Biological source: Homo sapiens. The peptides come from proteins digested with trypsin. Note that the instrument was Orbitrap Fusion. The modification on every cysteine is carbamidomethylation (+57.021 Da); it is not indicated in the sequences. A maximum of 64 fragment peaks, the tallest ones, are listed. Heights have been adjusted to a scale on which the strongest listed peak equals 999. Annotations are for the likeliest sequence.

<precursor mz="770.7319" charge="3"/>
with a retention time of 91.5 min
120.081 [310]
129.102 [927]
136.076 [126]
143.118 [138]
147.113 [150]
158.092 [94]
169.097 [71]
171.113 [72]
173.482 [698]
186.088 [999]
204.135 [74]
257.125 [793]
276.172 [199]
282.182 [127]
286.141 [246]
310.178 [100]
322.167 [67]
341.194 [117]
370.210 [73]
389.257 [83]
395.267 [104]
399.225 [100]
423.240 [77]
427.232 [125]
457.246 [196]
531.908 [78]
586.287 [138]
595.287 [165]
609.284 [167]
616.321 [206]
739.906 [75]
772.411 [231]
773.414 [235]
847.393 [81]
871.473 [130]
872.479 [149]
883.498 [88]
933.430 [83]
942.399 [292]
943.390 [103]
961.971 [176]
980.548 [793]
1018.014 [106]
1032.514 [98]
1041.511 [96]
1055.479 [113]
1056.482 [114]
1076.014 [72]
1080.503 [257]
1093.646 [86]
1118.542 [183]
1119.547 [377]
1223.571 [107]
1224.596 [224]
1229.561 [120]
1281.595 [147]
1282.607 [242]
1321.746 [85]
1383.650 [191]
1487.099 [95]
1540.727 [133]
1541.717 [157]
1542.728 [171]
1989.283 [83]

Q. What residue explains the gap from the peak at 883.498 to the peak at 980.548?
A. The residue mass of proline (P) is 97.053, which matches the gap of 97.050.

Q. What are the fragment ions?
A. y1 = 147.113; y2 = 310.178; y3 = 457.246; y4 = 586.287; y7 = 883.498; y8 = 980.548; y17++ = 1018.014; b2 = 276.172; b3 = 389.257; b9 = 1080.503; b10++ = 609.284; y1-H2O = 129.102; internal LPA = 282.182; internal IGD = 286.141; internal LPAL = 395.267; immonium F = 120.081; immonium Y = 136.076

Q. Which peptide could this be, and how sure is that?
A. FKIGDQEFDHLPALLEFYK
Conf.: confident, 99%
Runners-up: none found

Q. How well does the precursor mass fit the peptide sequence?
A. Expected m/z 770.7317; deviation +0.3 ppm.